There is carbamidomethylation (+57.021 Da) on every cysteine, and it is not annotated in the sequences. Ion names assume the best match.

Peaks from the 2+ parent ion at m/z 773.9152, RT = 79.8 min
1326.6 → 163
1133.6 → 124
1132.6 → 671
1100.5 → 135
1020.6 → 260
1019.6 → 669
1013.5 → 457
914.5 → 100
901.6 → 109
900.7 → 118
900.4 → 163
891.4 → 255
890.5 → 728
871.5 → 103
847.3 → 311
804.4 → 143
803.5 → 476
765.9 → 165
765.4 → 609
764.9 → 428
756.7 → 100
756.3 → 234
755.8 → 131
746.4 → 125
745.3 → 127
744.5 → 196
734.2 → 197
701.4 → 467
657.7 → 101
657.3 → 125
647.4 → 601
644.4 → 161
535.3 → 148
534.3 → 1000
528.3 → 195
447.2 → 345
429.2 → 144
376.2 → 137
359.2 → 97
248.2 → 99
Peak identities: y2 248.2; y3-NH3 359.2; y3 376.2; y4-H2O 429.2; y4 447.2; b5 528.3; y5 534.3; y5 M+1 535.3; y6 647.4; b6 657.3; b7 744.5; parent-H2O^2+ 765.4; y8 803.5; y8 M+1 804.4; y9 890.5; y9 M+1 891.4; b9 900.4; b10 1013.5; y10 1019.6; y10 M+1 1020.6; b11 1100.5; y11 1132.6; y11 M+1 1133.6
Possible peptides:
1) VDSILESGVISAQTK: 99%
Modified residues: none | Chemical formula: C66H115N17O25 | Intensity explained: 71% | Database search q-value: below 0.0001 | From protein: Importin N-terminal domain-containing protein (AB1Y20_007671, A0AB34IY86) | Protein's organism: Prymnesium parvum

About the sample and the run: In terms of species, the sample is from Prymnesium parvum. Experimental condition: strain: 12B1; material: lyophilized cell pellet; extract: tryptic peptides (urea/SDS lysate). Cleaved with trypsin. Mass spectrometer Orbitrap Fusion, fragmentation CID. Expect fragment mass errors of up to 0.5 m/z.